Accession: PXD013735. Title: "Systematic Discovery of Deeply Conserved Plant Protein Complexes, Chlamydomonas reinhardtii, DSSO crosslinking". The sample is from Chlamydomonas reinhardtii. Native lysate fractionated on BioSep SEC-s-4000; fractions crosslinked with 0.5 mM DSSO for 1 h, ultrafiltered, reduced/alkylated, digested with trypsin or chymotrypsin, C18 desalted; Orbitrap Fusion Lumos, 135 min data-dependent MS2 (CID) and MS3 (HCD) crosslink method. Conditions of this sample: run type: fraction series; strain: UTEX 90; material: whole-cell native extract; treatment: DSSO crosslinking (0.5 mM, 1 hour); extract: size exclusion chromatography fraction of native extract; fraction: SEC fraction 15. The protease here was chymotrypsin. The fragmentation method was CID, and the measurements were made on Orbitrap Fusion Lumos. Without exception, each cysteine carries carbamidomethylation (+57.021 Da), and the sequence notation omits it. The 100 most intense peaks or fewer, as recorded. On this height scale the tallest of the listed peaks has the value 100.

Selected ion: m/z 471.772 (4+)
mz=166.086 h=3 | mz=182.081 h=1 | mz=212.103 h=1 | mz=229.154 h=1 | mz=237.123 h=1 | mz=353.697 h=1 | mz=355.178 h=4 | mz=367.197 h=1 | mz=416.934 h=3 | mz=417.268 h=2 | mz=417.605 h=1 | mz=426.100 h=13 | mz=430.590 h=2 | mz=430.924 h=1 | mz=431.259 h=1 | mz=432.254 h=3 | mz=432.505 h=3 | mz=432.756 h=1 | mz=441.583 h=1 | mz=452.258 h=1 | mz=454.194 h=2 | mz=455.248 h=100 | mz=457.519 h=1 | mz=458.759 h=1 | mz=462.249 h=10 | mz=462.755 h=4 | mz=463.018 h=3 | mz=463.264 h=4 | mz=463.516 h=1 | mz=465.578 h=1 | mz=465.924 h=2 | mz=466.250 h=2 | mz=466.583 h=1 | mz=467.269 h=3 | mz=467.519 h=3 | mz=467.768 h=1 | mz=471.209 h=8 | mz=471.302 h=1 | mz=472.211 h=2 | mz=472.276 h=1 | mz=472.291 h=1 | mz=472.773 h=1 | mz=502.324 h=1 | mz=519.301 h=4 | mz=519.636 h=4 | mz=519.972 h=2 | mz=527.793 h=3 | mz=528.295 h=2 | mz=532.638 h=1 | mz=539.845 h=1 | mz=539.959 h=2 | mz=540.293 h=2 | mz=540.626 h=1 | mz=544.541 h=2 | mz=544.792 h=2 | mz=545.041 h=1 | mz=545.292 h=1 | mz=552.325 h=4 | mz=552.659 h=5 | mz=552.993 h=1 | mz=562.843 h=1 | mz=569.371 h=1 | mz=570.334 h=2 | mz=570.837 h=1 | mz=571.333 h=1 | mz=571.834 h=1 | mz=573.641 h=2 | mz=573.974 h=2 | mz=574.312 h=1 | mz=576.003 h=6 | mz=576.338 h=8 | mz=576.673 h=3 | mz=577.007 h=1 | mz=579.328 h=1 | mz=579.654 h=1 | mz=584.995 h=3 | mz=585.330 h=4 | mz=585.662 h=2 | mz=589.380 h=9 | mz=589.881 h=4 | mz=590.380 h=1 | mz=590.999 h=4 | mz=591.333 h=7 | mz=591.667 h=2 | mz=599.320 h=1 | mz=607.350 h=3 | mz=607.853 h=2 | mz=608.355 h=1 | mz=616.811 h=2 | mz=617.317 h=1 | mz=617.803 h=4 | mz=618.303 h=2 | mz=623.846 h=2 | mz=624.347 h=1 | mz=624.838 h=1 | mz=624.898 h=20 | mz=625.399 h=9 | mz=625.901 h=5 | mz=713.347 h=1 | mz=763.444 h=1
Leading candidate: GTAVGKARQAAKNEIEKL - highly likely, 90%
Modified residues: none | Chemical formula: C80H142N26O26 | Explained intensity: 18% | Order taken from the database: G5-A7, R8-K12, N13-E14, I15-K17
Fragment matches:
502.324,y4
519.301,y14^3
552.325,y15^3
576.003,y16^3
432.254,y16^4
457.519,y17^4
585.330,b7
570.334,b12^2
584.995,b17^3
212.103,b3-H2O
467.269,prec-H2O^4
467.519,prec-NH3^4
432.505,y16^4 isotope
432.756,y16^4 2nd isotope
467.768,prec-NH3^4 isotope
519.636,y14^3 isotope
519.972,y14^3 2nd isotope
552.659,y15^3 isotope
552.993,y15^3 2nd isotope
570.837,b12^2 isotope
576.338,y16^3 isotope
576.673,y16^3 2nd isotope
577.007,y16^3 3rd isotope